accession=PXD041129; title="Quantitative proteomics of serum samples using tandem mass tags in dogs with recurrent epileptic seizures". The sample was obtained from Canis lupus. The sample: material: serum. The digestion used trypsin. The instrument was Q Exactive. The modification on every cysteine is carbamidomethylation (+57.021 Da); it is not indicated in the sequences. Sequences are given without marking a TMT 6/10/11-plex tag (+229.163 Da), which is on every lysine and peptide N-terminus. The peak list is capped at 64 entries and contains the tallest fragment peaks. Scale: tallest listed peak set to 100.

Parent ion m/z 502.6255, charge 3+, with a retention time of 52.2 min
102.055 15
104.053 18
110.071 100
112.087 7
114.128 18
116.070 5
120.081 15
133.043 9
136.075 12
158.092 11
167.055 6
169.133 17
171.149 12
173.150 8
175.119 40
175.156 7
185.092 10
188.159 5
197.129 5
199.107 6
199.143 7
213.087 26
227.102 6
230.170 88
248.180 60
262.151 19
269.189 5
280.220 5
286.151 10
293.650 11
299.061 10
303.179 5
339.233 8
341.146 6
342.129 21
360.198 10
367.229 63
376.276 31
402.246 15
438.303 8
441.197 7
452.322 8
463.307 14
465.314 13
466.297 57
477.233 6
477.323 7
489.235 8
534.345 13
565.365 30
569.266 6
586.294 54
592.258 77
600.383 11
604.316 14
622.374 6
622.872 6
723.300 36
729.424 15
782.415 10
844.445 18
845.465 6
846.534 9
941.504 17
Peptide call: HVVPN[Deamidated]EVVVQR (0.99)
Chemical formula: C64[13C]4H113N18[15N]O19
Monoisotopic mass: 1504.8565 Da
Precursor error: -1.2 ppm
Matched intensity: 46%
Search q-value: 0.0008
Precursor neutral mass: 1504.855 Da
Ion assignments:
* 102.055 = immonium E
* 110.071 = immonium H
* 112.087 = immonium R-NH3
* 158.092 = y1-NH3
* 175.119 = y1
* 230.170 = intact tag
* 286.151 = y2-NH3
* 303.179 = y2
* 339.233 = a1
* 342.129 = internal PN[Deamidated]E
* 367.229 = b1
* 402.246 = y3
* 438.303 = a2
* 441.197 = internal VPN[Deamidated]E
* 466.297 = b2
* 565.365 = b3
* 600.383 = y5
* 729.424 = y6
* 844.445 = y7
* 941.504 = y8